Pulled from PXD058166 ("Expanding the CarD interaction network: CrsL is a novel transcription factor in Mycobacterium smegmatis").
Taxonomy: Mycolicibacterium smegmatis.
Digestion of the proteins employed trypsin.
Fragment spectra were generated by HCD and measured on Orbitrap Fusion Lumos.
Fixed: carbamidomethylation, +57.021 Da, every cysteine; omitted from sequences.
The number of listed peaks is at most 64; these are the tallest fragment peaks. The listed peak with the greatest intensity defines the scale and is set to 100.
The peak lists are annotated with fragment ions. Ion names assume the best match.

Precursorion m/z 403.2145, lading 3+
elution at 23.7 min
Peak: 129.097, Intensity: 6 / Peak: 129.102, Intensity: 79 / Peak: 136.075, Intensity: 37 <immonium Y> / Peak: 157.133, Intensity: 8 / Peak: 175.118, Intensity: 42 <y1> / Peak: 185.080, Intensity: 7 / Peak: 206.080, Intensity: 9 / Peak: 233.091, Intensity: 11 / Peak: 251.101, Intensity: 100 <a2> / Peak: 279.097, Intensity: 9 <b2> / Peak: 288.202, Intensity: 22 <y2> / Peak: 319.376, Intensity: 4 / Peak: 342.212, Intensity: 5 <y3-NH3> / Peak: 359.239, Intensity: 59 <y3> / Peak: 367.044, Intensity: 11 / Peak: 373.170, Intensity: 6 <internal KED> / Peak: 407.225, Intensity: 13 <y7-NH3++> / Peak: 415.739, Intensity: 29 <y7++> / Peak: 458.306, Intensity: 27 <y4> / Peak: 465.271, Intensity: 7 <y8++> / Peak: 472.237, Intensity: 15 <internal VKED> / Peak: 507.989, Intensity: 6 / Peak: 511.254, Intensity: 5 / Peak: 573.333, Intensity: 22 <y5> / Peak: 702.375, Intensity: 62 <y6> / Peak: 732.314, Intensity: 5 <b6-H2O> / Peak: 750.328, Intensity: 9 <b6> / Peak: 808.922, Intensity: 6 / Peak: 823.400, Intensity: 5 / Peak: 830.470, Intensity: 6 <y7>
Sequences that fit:
1. DYVKEDVAIR 99%
Modified residues: none; Molecular formula: C53H86N14O18; Precursor mass error: -2.3 ppm; Bond coverage: 8 of 9; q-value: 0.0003; Taxon: Mycolicibacterium smegmatis